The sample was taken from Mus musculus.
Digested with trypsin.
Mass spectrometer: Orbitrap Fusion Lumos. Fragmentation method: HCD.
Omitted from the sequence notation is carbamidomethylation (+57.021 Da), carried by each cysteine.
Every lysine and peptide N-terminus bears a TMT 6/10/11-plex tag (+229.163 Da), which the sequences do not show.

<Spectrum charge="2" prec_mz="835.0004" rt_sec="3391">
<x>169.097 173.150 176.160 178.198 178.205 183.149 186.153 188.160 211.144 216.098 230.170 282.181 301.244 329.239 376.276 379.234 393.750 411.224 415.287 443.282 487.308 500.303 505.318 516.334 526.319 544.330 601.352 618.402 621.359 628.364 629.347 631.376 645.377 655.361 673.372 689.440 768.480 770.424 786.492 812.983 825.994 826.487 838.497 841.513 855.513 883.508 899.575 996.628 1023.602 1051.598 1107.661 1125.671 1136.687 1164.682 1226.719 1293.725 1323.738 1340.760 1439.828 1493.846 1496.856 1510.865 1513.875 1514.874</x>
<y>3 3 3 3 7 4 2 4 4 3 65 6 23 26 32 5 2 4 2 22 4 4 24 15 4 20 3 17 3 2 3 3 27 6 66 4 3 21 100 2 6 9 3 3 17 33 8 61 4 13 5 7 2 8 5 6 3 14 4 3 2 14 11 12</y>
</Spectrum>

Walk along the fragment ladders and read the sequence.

With a charge of 2+, the precursor at m/z 835.0004 amounts to 1667.986 Da as a neutral molecule.

y series, C-terminal residue first, counted from water plus a proton (19.018):
y1 376.276: +357.258 = K(+229.16)
y2 505.318: +129.042 = E
y3 618.402: +113.084 = L/I
y4 689.440: +71.038 = A
y5 786.492: +97.052 = P
y6 899.575: +113.083 = L/I
y7 996.628: +97.053 = P
y8 1125.671: +129.043 = E
y9 1226.719: +101.048 = T
y10 1340.760: +114.041 = N
Step from the final y ion to the whole peptide (MH+): 328.23 = V with the terminal +229.16

b series, read from the N-terminus, starting from a proton (1.007):
b1 329.239: +328.232 = V with the terminal +229.16
b2 443.282: +114.043 = N
b3 544.330: +101.048 = T
b4 673.372: +129.042 = E
b5 770.424: +97.052 = P
b6 883.508: +113.084 = L/I
b8 1051.598: +168.090 = possibly A + P
b9 1164.682: +113.084 = L/I
b10 1293.725: +129.043 = E
Gap between the last b ion and the whole peptide (MH+, less water): 357.26 = K(+229.16)

With a calculated mass of 1667.986 Da, VNTEPLPAIEK is the matched peptide. The steps do not tell L from I, so the letters chosen there are not shown by the ladders.

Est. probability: 99%
Peak assignments:
mz,ion
376.276,y1 +K
505.318,y2 +E
618.402,y3 +I
689.440,y4 +A
786.492,y5 +P
393.750,y5^2
899.575,y6 +L
996.628,y7 +P
1125.671,y8 +E
1226.719,y9 +T
1340.760,y10 +N
329.239,b1 +V
443.282,b2 +N
544.330,b3 +T
673.372,b4 +E
770.424,b5 +P
883.508,b6 +L
1051.598,b8 +PA
1164.682,b9 +I
1293.725,b10 +E
487.308,y2-18
768.480,y5-18
1107.661,y8-18
1323.738,y10-17
526.319,b3-18
655.361,b4-18
301.244,a1
415.287,a2
516.334,a3
645.377,a4
855.513,a6
1023.602,a8
1136.687,a9
825.994,p-18^2
826.487,p-17^2
169.097,int(PA)
183.149,int(PL-28)
211.144,int(PL)
216.098,int(NT)
282.181,int(LPA)
379.234,int(PLPA)
411.224,int(PAIE)
621.359,int(PLPAIE)
230.170,tag ion